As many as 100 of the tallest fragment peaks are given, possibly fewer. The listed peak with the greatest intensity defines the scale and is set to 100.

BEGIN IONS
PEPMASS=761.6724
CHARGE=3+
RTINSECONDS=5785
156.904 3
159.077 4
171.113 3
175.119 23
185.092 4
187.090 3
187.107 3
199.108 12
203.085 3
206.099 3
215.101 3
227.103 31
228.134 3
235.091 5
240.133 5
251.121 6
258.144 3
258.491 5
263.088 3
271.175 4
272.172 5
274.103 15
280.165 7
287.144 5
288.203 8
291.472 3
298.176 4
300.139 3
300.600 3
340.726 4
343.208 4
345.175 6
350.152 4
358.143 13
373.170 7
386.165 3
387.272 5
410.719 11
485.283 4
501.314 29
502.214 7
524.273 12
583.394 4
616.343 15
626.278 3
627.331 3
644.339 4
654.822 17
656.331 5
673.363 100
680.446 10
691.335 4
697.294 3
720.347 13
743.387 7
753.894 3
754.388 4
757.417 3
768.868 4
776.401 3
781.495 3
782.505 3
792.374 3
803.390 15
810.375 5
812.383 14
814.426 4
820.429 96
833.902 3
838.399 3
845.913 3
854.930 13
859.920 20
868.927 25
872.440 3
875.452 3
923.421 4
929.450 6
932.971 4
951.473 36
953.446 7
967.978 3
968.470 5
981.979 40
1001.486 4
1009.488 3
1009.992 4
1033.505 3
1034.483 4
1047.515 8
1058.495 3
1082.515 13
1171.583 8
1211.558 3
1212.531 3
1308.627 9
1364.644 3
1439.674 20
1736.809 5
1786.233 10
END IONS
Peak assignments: y1 (175.12), y2 (272.17), y3 (343.21), y6 (644.34), y7 (757.42), y8 (872.44), y9 (1001.49), y12 (1364.64), b2 (287.14), y16-17^2+ (810.38)
Call: [Acetyl]-MLTDSGGGGTSFEEDLDSVAPR (0.90)
Formula: C94H147N25O39S
Source protein: Ankyrin repeat and KH domain-containing protein 1 (ANKHD1, Q8IWZ3)
Organism: Homo sapiens
Likely also present: SADVEKLADELHMPSLPEMMFGDNVLR (4+, m/z 761.87): b2 (159.08), b3 (274.10), y2 (288.20), b4 (373.17), y3 (387.27), y4 (501.31), b5 (502.21), y5 (616.34), y6 (673.36), b8 (814.43), y7 (820.43), y8 (951.47), b10 (1058.50), y9 (1082.52), b11 (1171.58), y10 (1211.56), b13 (1439.67), y15 (1736.81)

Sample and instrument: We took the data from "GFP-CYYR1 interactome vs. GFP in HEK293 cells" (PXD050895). Sample organism: Homo sapiens. Sample conditions: strain: HEK293; material: cell lysate; extract: GFP-Trap affinity pull-down. The sample was digested using trypsin. Which instrument and fragmentation? Q Exactive HF-X and HCD.